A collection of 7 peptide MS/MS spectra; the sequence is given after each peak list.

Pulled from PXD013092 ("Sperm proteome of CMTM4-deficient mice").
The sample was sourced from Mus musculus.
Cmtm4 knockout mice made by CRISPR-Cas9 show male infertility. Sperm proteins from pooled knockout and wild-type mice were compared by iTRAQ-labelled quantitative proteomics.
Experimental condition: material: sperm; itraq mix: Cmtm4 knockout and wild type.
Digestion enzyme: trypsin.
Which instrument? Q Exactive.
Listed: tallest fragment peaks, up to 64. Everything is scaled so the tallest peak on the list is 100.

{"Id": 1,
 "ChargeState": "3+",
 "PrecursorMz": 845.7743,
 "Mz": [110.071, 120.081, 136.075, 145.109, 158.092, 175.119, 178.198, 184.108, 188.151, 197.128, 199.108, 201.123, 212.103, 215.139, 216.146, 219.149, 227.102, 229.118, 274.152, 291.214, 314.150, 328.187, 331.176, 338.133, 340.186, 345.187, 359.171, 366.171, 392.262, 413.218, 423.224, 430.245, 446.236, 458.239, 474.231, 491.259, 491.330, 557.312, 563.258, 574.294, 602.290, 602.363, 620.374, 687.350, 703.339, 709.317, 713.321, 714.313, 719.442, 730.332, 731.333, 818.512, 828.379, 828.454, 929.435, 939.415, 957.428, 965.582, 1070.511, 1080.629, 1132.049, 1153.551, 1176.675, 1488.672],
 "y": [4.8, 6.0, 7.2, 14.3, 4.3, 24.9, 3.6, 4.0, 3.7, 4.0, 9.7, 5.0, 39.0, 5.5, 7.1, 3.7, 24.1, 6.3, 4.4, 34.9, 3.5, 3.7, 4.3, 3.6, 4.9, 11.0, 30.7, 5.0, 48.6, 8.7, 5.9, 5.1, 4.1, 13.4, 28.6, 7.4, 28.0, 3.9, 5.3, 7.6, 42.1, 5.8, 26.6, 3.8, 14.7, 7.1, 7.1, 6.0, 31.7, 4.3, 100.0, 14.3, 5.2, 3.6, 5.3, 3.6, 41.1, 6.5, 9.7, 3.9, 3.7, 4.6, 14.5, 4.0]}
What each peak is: 291.21 y(1) +K[iTRAQ4plex] | 392.26 y(2) +T | 491.33 y(3) +V | 620.37 y(4) +E | 719.44 y(5) +V | 818.51 y(6) +V | 965.58 y(7) +F | 1176.68 y(9) +PN | 216.15 b(1) +[iTRAQ4plex]-A | 345.19 b(2) +E | 474.23 b(3) +E | 602.29 b(4) +Q | 731.33 b(5) +E | 828.38 b(6) +P | 957.43 b(7) +E | 1070.51 b(8) +L | 602.36 y(4)-H2O | 713.32 b(5)-H2O | 939.42 b(7)-H2O | 1153.55 b(9)-H2O | 188.15 a(1) | 446.24 a(3) | 574.29 a(4) | 703.34 a(5) | 929.44 a(7) | 184.11 PN-CO internal | 197.13 LT-H2O internal | 199.11 TP internal | 201.12 VT internal | 212.10 PN internal | 215.14 LT internal | 227.10 EP internal | 229.12 VE internal | 328.19 VVE internal | 340.19 PEL internal | 359.17 PNF internal | 458.24 PNFV internal | 557.31 PNFVV internal | 120.08 F immonium | 145.11 cleaved tag
Suggested sequence: [iTRAQ4plex]-AEEQEPELTSTPNFVVEVTK[iTRAQ4plex]
Certainty: 0.99
Alternative assignments: nothing close
Modified residues: an iTRAQ 4-plex tag on the N-terminus and an iTRAQ 4-plex tag on K20; Calculated monoisotopic mass: 2534.2995 Da; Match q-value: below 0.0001; Measured neutral mass: 2534.301 Da

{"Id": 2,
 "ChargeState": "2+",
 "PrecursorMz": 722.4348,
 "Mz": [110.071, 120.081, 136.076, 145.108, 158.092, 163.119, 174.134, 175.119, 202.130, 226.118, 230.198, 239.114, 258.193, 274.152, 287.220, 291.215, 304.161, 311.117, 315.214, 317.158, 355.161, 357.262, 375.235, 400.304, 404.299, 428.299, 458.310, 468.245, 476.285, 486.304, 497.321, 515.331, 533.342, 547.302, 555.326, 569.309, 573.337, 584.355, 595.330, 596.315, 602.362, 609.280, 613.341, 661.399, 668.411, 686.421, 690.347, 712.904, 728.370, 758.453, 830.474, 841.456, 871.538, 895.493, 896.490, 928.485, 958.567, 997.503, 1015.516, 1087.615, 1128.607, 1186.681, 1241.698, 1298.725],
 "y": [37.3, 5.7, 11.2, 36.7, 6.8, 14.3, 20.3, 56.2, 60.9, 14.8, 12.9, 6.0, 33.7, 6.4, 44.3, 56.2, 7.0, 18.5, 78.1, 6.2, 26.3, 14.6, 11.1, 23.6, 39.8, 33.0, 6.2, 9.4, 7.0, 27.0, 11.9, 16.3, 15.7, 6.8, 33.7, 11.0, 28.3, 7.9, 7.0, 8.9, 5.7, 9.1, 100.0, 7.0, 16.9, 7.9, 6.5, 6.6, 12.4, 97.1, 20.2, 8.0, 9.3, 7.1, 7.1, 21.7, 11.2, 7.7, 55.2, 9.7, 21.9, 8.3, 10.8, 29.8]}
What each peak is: 291.22 y(1) +K[iTRAQ4plex] | 404.30 y(2) +I | 533.34 y(3) +E | 661.40 y(4) +Q | 758.45 y(5) +P | 871.54 y(6) +L | 958.57 y(7) +S | 1087.62 y(8) +E | 1186.68 y(9) +V | 258.19 b(1) +[iTRAQ4plex]-L | 357.26 b(2) +V | 486.30 b(3) +E | 573.34 b(4) +S | 686.42 b(5) +L | 515.33 y(3)-H2O | 555.33 b(4)-H2O | 668.41 b(5)-H2O | 230.20 a(1) | 458.31 a(3) | 355.16 PQE internal | 468.25 LPQE internal | 145.11 cleaved tag
Suggested sequence: [iTRAQ4plex]-LVESLPQEIK[iTRAQ4plex]
Certainty: 0.99
Alternative assignments: nothing close
Modified residues: an iTRAQ 4-plex tag on the N-terminus and an iTRAQ 4-plex tag on K10; Calculated monoisotopic mass: 1442.8588 Da; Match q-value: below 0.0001; Measured neutral mass: 1442.855 Da

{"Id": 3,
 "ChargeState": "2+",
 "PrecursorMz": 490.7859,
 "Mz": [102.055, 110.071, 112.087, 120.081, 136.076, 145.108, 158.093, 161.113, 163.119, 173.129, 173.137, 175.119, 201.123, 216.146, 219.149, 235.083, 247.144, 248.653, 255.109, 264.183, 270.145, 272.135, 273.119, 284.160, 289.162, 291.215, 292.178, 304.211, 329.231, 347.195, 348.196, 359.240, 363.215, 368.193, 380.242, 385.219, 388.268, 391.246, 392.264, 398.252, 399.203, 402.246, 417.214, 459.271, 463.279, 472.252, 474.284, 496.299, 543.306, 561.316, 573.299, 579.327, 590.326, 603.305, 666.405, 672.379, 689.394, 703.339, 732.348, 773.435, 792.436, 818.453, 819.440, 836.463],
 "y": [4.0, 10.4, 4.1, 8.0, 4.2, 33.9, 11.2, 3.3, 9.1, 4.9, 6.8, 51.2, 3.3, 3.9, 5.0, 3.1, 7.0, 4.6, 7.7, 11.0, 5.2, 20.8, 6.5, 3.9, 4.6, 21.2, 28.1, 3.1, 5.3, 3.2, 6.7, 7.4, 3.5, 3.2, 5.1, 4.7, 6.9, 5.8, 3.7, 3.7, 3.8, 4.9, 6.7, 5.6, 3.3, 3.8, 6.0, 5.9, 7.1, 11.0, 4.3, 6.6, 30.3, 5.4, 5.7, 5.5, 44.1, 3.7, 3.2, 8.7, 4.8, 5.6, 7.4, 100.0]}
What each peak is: 175.12 y(1) +R | 289.16 y(2) +N | 402.25 y(3) +I | 590.33 y(5) +TS | 689.39 y(6) +V | 292.18 b(1) +[iTRAQ4plex]-F | 391.25 b(2) +V | 579.33 b(4) +TS | 158.09 y(1)-NH3 | 272.14 y(2)-NH3 | 385.22 y(3)-NH3 | 472.25 y(4)-NH3 | 573.30 y(5)-NH3 | 474.28 b(3)-H2O | 561.32 b(4)-H2O | 264.18 a(1) | 173.13 VT-CO internal | 201.12 VT internal | 112.09 R-NH3 immonium | 120.08 F immonium | 145.11 cleaved tag
Suggested sequence: [iTRAQ4plex]-FVTSINR
Certainty: 0.95
Alternative assignments: nothing close
Modified residues: an iTRAQ 4-plex tag on the N-terminus; Calculated monoisotopic mass: 979.5573 Da; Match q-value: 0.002; Measured neutral mass: 979.557 Da

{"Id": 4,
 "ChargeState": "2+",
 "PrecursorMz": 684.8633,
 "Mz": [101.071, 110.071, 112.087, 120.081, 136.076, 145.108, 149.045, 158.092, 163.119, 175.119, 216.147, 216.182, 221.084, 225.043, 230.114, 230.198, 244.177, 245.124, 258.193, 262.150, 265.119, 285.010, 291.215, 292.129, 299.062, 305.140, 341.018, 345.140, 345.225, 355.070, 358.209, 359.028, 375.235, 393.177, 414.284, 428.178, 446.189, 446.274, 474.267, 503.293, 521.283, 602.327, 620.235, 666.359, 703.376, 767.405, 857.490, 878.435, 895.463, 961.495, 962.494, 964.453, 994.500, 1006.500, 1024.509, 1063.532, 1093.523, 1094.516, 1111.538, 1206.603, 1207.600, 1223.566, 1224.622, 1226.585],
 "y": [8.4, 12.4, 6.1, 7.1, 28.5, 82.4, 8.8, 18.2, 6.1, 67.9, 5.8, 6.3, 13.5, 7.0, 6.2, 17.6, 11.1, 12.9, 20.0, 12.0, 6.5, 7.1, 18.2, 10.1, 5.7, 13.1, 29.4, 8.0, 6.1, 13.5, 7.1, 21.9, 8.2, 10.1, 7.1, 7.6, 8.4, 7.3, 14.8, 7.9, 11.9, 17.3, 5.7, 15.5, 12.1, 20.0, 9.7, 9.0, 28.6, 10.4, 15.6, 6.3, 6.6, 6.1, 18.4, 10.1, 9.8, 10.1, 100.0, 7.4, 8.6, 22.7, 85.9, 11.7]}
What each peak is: 175.12 y(1) +R | 262.15 y(2) +S | 375.24 y(3) +L | 503.29 y(4) +Q | 666.36 y(5) +Y | 767.41 y(6) +T | 895.46 y(7) +Q | 1024.51 y(8) +E | 1111.54 y(9) +S | 258.19 b(1) +[iTRAQ4plex]-I | 345.23 b(2) +S | 474.27 b(3) +E | 602.33 b(4) +Q | 703.38 b(5) +T | 994.50 b(7) +YQ | 158.09 y(1)-NH3 | 245.12 y(2)-NH3 | 358.21 y(3)-NH3 | 878.44 y(7)-NH3 | 1006.50 y(8)-H2O | 1093.52 y(9)-H2O | 1094.52 y(9)-NH3 | 230.20 a(1) | 446.27 a(3) | 230.11 QT internal | 265.12 TY internal | 292.13 YQ internal | 345.14 SEQ internal | 393.18 QTY internal | 446.19 SEQT internal | 101.07 Q immonium | 112.09 R-NH3 immonium | 136.08 Y immonium | 145.11 cleaved tag
Suggested sequence: [iTRAQ4plex]-ISEQTYQLSR
Certainty: 0.99
Alternative assignments: nothing close
Modified residues: an iTRAQ 4-plex tag on the N-terminus; Calculated monoisotopic mass: 1367.7167 Da; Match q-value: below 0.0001; Measured neutral mass: 1367.712 Da

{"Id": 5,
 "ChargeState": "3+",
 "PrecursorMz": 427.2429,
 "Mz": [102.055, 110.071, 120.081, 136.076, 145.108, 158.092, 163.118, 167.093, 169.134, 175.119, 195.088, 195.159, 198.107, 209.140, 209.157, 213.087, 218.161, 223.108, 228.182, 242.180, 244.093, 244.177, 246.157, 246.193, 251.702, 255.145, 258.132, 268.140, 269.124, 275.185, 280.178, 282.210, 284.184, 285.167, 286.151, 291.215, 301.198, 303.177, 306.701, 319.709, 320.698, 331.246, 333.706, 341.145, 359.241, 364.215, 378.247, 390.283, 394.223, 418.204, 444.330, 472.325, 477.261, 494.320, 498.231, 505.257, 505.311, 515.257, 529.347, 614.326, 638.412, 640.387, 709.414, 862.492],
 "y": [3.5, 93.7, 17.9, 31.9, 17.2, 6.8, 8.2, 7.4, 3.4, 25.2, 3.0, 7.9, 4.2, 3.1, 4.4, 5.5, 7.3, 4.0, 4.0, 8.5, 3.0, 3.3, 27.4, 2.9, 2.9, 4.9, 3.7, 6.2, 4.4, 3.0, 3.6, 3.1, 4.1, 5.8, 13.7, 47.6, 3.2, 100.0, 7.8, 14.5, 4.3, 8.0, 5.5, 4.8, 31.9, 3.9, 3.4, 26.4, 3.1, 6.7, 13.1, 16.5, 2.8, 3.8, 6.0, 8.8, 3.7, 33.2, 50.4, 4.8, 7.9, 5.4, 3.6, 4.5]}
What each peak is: 175.12 y(1) +R | 303.18 y(2) +Q | 418.20 y(3) +D | 515.26 y(4) +P | 258.13 y(4)++ | 614.33 y(5) +V | 246.16 b(1) +[iTRAQ4plex]-T | 359.24 b(2) +L | 472.33 b(3) +I | 529.35 b(4) +G | 333.71 b(5)++ +H | 158.09 y(1)-NH3 | 285.17 y(2)-H2O | 286.15 y(2)-NH3 | 498.23 y(4)-NH3 | 218.16 a(1) | 331.25 a(2) | 444.33 a(3) | 167.09 GH-CO internal | 195.09 GH internal | 213.09 PD internal | 244.09 DQ internal | 341.15 PDQ internal | 110.07 H immonium | 145.11 cleaved tag
Suggested sequence: [iTRAQ4plex]-TLIGHVPDQR
Certainty: 0.90
Alternative assignments: nothing close
Modified residues: an iTRAQ 4-plex tag on the N-terminus; Calculated monoisotopic mass: 1278.7166 Da; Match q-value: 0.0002; Measured neutral mass: 1278.707 Da

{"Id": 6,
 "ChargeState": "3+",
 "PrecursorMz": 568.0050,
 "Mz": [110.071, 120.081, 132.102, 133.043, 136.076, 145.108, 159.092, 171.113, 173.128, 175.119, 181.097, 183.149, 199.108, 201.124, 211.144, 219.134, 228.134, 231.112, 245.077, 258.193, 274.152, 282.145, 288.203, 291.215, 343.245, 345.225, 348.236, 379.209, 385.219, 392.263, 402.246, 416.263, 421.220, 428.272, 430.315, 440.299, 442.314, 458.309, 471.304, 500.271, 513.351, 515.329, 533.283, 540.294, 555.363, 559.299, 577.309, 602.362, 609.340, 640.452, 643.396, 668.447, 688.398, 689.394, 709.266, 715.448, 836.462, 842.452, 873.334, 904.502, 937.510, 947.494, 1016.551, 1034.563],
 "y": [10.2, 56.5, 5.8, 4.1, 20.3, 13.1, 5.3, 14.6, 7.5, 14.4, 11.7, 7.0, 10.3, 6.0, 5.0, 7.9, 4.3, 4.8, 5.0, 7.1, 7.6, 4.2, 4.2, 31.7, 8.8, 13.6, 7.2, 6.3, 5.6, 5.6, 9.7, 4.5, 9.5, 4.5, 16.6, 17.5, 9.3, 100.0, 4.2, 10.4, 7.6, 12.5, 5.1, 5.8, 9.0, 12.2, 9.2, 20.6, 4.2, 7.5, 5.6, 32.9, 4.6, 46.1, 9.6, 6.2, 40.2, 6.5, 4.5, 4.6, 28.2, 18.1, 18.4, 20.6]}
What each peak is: 175.12 y(1) +R | 288.20 y(2) +L | 402.25 y(3) +N | 515.33 y(4) +L | 602.36 y(5) +S | 689.39 y(6) +S | 836.46 y(7) +F | 937.51 y(8) +T | 1034.56 y(9) +P | 258.19 b(1) +[iTRAQ4plex]-I | 345.23 b(2) +S | 458.31 b(3) +L | 555.36 b(4) +P | 668.45 b(5) +L | 385.22 y(3)-NH3 | 1016.55 y(9)-H2O | 440.30 b(3)-H2O | 430.32 a(3) | 640.45 a(5) | 171.11 PT-CO internal | 173.13 SL-CO internal | 181.10 PT-H2O internal | 183.15 LP-CO internal | 199.11 PT internal | 201.12 SL internal | 211.14 LP internal | 228.13 LN internal | 120.08 F immonium | 145.11 cleaved tag
Suggested sequence: [iTRAQ4plex]-ISLPLPTFSSLNLR
Certainty: 0.99
Alternative assignments: nothing close
Modified residues: an iTRAQ 4-plex tag on the N-terminus; Calculated monoisotopic mass: 1700.9947 Da; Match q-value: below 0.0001; Measured neutral mass: 1700.993 Da

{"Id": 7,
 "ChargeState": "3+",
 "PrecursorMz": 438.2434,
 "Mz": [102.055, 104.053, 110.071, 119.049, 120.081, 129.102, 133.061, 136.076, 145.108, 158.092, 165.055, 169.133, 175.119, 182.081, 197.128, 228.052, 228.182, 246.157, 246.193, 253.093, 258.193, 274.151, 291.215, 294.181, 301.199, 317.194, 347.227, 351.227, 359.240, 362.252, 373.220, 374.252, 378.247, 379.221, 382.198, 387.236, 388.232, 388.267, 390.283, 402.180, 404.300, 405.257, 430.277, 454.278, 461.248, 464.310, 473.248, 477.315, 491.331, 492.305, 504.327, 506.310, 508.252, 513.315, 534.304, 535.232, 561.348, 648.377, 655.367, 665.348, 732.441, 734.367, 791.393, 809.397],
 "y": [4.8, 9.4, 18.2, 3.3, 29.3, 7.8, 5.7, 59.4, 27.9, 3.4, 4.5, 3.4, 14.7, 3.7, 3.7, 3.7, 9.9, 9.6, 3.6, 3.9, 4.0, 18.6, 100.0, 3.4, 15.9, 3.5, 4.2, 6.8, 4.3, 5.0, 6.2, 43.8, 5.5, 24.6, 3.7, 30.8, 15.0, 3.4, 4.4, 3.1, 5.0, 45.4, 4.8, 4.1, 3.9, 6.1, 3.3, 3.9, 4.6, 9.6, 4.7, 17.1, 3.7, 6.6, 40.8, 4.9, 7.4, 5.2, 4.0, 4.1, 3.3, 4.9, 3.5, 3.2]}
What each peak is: 291.22 y(1) +K[iTRAQ4plex] | 405.26 y(2) +N | 504.33 y(3) +V | 561.35 y(4) +G | 648.38 y(5) +S | 274.15 b(1) +[iTRAQ4plex]-E | 387.24 b(2) +L | 534.30 b(3) +F | 665.35 b(4) +M | 809.40 b(6) +SG | 388.23 y(2)-NH3 | 734.37 b(5)-H2O | 791.39 b(6)-H2O | 246.16 a(1) | 359.24 a(2) | 506.31 a(3) | 102.06 E immonium | 104.05 M immonium | 120.08 F immonium | 145.11 cleaved tag
Suggested sequence: [iTRAQ4plex]-ELFMSGVNK[iTRAQ4plex]
Certainty: 0.99
Alternative assignments: nothing close
Modified residues: an iTRAQ 4-plex tag on the N-terminus and an iTRAQ 4-plex tag on K9; Calculated monoisotopic mass: 1311.7100 Da; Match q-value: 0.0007; Measured neutral mass: 1311.708 Da